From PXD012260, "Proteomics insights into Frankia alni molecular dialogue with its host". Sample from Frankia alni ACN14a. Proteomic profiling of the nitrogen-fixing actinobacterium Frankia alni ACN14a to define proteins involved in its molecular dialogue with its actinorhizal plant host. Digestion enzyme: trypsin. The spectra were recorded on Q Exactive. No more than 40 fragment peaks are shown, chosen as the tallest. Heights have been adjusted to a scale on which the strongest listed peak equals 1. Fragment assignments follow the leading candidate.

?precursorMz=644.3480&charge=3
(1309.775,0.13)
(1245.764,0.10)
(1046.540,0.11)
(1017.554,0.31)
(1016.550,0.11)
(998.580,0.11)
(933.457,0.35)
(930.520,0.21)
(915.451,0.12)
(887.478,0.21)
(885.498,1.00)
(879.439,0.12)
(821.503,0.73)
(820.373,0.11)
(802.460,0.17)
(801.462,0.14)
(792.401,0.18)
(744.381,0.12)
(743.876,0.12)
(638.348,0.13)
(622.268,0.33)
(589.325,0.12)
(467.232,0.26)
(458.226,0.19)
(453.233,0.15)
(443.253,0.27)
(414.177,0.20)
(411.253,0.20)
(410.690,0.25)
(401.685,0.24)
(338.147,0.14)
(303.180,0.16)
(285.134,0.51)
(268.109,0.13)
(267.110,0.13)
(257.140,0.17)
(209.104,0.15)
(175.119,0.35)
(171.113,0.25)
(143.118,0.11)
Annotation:
* 885.498 = y7
* 443.253 = y7²⁺
* 998.580 = y8
* 1309.775 = y11
* 285.134 = b2
* 414.177 = b3
* 622.268 = b5
* 820.373 = b7
* 410.690 = b7²⁺
* 933.457 = b8
* 467.232 = b8²⁺
* 1046.540 = b9
* 821.503 = y7-CH4SO
* 411.253 = y7-CH4SO²⁺
* 1245.764 = y11-CH4SO
* 401.685 = b7-H2O²⁺
* 915.451 = b8-H2O
* 458.226 = b8-H2O²⁺
* 257.140 = a2
* 638.348 = prec-H2O³⁺
* 209.104 = internal HA
* 267.110 = internal HE
* 338.147 = internal EHA
Candidate peptides: {"FHEHAPTLLPIRPQM(+15.99)K": 0.90}
Mods: oxidation on M15; Error: -1.3 ppm; Explained intensity: 67%; Protein: NADH dehydrogenase/NAD(P)H nitroreductase (FRAAL5471, Q0REK4); Position in protein: 104-119; Protein's organism: Frankia alni; Observed mass: 1930.022 Da